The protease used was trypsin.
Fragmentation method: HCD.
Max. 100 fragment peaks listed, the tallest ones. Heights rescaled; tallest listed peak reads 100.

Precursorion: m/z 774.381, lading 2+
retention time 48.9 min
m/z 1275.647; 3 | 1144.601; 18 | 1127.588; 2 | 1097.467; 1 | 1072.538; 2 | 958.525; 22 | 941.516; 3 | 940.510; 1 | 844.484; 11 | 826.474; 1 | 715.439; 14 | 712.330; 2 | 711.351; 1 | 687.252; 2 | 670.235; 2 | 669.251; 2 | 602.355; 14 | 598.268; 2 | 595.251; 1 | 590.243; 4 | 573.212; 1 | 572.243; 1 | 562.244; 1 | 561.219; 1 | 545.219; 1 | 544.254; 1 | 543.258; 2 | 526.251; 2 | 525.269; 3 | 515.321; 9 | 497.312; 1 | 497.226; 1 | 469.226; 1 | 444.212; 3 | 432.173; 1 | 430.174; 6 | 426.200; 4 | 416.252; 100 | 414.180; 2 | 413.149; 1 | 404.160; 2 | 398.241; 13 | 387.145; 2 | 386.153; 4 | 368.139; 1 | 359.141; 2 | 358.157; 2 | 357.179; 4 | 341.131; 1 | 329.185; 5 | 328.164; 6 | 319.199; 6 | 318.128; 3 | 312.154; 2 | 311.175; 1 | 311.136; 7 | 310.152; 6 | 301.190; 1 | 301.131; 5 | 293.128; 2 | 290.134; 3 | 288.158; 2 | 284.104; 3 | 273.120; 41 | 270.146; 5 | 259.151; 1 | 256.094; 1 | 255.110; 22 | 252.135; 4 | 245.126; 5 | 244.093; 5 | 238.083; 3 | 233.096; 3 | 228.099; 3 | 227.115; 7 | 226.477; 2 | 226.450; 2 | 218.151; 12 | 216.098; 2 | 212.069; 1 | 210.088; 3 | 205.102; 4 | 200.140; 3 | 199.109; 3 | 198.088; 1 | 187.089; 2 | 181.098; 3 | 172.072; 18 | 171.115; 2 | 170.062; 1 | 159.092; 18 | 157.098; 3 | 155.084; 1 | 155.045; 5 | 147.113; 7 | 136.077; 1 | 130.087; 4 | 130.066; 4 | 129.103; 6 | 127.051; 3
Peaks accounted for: {"147.113": "y1 +K", "218.151": "y2 +A", "319.199": "y3 +T", "416.252": "y4 +P", "515.321": "y5 +V", "602.355": "y6 +S", "715.439": "y7 +L", "844.484": "y8 +E", "958.525": "y9 +N", "1144.601": "y10 +W", "1275.647": "y11 +M", "172.072": "b2 +GN", "273.120": "b3 +T", "404.160": "b4 +M", "590.243": "b5 +W", "129.103": "y1-H2O", "130.087": "y1-NH3", "200.140": "y2-H2O", "301.190": "y3-H2O", "398.241": "y4-H2O", "497.312": "y5-H2O", "826.474": "y8-H2O", "940.510": "y9-H2O", "1127.588": "y10-NH3", "155.045": "b2-NH3", "255.110": "b3-H2O", "256.094": "b3-NH3", "386.153": "b4-H2O", "573.212": "b5-NH3", "687.252": "b6-NH3", "245.126": "a3", "562.244": "a5", "171.115": "internal-PT-CO", "181.098": "internal-PT-H2O", "198.088": "internal-NT-H2O", "199.109": "internal-PT", "205.102": "internal-TM-CO", "216.098": "internal-NT", "233.096": "internal-TM", "244.093": "internal-NE", "252.135": "internal-PTA-H2O", "270.146": "internal-PTA", "290.134": "internal-MW-CO", "301.131": "internal-WN", "318.128": "internal-MW", "357.179": "internal-NEL", "430.174": "internal-WNE", "432.173": "internal-MWN", "444.212": "internal-NELS", "543.258": "internal-WNEL", "561.219": "internal-MWNE", "159.092": "immonium W"}
Possible peptides:
#1 GNTMWNELSVPTAK - 0.99
Formula: C67H106N18O22S
Backbone bonds with an ion: 12 of 13
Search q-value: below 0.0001
Neutral mass: 1546.747 Da
Stretches of unproven order: G1-N2